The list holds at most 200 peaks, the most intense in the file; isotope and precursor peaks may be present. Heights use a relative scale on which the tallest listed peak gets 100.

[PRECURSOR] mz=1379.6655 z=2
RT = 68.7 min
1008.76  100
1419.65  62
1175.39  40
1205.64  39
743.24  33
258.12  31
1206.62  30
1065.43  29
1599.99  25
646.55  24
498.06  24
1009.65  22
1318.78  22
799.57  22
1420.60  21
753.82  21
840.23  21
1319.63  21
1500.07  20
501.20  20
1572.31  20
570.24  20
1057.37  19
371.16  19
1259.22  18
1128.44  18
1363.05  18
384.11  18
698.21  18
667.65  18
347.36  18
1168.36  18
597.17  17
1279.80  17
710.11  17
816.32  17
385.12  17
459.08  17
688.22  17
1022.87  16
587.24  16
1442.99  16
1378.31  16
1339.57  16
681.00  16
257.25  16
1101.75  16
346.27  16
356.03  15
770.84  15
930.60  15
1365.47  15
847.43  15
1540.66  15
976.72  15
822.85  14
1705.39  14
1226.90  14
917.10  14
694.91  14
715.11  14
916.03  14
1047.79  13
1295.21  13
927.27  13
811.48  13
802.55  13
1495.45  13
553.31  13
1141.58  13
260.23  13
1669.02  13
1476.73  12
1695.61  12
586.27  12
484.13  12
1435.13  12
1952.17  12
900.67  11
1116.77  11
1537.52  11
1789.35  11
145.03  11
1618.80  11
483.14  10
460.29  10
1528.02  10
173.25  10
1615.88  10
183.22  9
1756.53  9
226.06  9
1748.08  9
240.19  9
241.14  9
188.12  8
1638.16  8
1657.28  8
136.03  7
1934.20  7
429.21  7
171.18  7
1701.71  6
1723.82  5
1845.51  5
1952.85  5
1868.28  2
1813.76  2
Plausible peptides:
1) LEQEENPGNDNVTIM[Oxidation]ELQTQLAQK: 0.99
Chemical formula: C114H188N32O45S
Theoretical neutral mass: 2757.3127 Da
Error: +1.4 ppm
Explained intensity: 33%
Bond coverage: 13 of 23
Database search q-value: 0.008
From protein: Golgin subfamily A member 4 (GOLGA4, Q13439)
Residues: 2092-2115
Species: Homo sapiens
Precursor neutral mass: 2757.316 Da
Annotated peaks: 258.12 (y2-NH3) | 346.27 (y3) | 371.16 (b3) | 459.08 (y4) | 483.14 (b4-NH3) | 570.24 (y5-NH3) | 587.24 (y5) | 688.22 (y6) | 743.24 (b6) | 816.32 (y7) | 840.23 (b7) | 1008.76 (y18^2) | 1065.43 (y19^2) | 1205.64 (y10) | 1206.62 (y10+i) | 1318.78 (y11) | 1319.63 (y11+i) | 1339.57 (b12) | 1419.65 (y12) | 1420.60 (y12+i) | 1615.88 (y14-NH3) | 1748.08 (y15)

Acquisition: The specimen is from Homo sapiens. NP-40 lysis, pre-clearing, GFP-Trap nanobody pull-down, on-bead trypsin/LysC digestion, C18 StageTip desalting; nanoLC (50 cm C18, 100 min gradient) on Orbitrap Fusion, Orbitrap MS1 at 120,000, HCD MS2 in ion trap. Sample details: strain: MDA-MB-231; material: cell lysate; treatment: plated on fibrillar type I collagen; time: 90 min on collagen; extract: anti-GFP immunoprecipitation (GFP-Trap), on-bead digest. Protease used: trypsin. Fragmentation: HCD; instrument: Orbitrap Fusion. Expect fragment mass errors of up to 0.5 m/z.